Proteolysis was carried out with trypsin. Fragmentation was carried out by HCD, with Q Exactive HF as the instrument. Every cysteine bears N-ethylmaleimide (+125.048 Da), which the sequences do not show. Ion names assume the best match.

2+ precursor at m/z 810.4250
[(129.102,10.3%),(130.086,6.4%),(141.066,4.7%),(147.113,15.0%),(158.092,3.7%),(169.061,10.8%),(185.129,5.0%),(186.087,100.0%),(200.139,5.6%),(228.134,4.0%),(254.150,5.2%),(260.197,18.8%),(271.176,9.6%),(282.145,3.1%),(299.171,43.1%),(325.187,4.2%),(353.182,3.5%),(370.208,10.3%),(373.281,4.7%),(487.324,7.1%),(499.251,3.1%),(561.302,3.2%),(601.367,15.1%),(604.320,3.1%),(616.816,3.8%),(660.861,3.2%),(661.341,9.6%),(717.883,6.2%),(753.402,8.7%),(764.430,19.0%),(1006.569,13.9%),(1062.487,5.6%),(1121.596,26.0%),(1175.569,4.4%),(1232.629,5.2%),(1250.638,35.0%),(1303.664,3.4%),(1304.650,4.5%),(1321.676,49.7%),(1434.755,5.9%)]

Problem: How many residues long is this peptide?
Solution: Peptide length = 13 residues.

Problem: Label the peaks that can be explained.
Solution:
mz,ion
147.113,y1
260.197,y2
373.281,y3
487.324,y4
601.367,y5
764.430,y6
1006.569,y7
1121.596,y8
561.302,y8^2+
1250.638,y9
1321.676,y10
661.341,y10^2+
1434.755,y11
717.883,y11^2+
186.087,b2
299.171,b3
370.208,b4
499.251,b5
129.102,y1-H2O
130.086,y1-NH3
1232.629,y9-H2O
616.816,y9-H2O^2+
1303.664,y10-H2O
1304.650,y10-NH3
169.061,b2-NH3
282.145,b3-NH3
353.182,b4-NH3
158.092,a2
271.176,a3
185.129,internal IA
200.139,internal NI-CO
228.134,internal NI

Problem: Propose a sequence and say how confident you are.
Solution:
* ANIAEDK(gg)YNNILK - almost certain

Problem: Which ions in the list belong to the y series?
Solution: y1, y2, y3, y4, y5, y6, y7, y8, y9, y10 and y11.

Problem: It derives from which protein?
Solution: Innexin-8 (inx-8, Q23593), residues 366 to 378.

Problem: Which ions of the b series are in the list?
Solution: b2, b3, b4 and b5.

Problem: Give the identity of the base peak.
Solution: The peak at m/z 186.087 is the ion b2, which here means the first 2 residues (AN), charge 1+.